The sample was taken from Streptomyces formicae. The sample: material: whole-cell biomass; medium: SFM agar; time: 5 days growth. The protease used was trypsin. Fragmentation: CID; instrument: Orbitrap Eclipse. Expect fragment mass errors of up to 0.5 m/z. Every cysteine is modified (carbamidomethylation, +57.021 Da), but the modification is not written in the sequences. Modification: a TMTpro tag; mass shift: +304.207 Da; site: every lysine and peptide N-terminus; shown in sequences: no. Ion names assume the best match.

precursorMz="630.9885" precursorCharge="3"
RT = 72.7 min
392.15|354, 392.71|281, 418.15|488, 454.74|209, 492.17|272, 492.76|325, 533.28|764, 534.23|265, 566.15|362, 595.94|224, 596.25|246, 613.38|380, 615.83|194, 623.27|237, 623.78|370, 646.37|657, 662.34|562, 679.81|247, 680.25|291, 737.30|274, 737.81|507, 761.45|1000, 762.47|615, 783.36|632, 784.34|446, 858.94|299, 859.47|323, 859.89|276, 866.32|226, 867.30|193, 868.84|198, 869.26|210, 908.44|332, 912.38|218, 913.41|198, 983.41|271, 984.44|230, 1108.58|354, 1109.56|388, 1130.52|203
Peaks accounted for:
  418.15 y3 +NER
  646.37 y5 +LD
  783.36 y6 +H
  392.15 y6^2
  912.38 y7 +E
  983.41 y8 +A
  1130.52 y9 +F
  566.15 y9^2
  662.34 b3 +IDE
  761.45 b4 +V
  908.44 b5 +F
  454.74 b5^2
  1108.58 b7 +AE
  623.78 b8^2 +H
  858.94 b12^2
  492.17 y8^2 or y12^3
  533.28 b2 or y4
  679.81 y11^2 or b9^2
  737.30 y12^2 or b10^2
  762.47 b4+i
Call: IDEVFAEHLDNER (99%)
Formula: C76[13C]7H128N20[15N]2O28 | Calculated monoisotopic mass: 1889.9444 Da | Matched intensity: 60% | Bond coverage: 8 of 12 | Source protein: Transcriptional regulator, MarR family (KY5_1490c, A0A291Q4Q1) | Organism: Streptomyces formicae | Precursor neutral mass: 1889.944 Da | Residues the ladder does not order: I1-E3, L9-D10, N11-E12